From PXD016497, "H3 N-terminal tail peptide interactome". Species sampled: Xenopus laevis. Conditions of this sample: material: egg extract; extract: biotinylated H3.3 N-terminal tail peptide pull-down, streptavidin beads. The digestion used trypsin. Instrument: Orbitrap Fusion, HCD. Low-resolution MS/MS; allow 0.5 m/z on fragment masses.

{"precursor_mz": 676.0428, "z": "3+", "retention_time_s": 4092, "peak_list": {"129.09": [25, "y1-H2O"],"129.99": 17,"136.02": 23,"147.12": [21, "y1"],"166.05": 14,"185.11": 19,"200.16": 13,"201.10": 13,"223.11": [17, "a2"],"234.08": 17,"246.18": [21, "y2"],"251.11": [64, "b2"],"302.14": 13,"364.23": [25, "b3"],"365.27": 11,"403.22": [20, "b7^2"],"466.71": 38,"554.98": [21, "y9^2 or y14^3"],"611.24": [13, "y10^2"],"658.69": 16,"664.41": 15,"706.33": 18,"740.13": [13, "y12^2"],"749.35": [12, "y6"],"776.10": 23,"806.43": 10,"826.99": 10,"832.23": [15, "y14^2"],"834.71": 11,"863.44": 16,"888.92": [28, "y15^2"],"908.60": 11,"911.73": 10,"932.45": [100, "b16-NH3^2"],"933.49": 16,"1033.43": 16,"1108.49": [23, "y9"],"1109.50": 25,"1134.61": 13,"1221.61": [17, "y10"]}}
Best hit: LHLIAQELPFDRFAEVK [0.99]
Molecular formula: C95H148N24O25
Monoisotopic mass: 2025.1047 Da
Precursor error: +0.9 ppm
Bonds covered: 8 of 16
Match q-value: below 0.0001
Measured neutral mass: 2025.107 Da
Stretches of unproven order: L1-H2, I4-A5, Q6-E7, P9-D11, R12-E15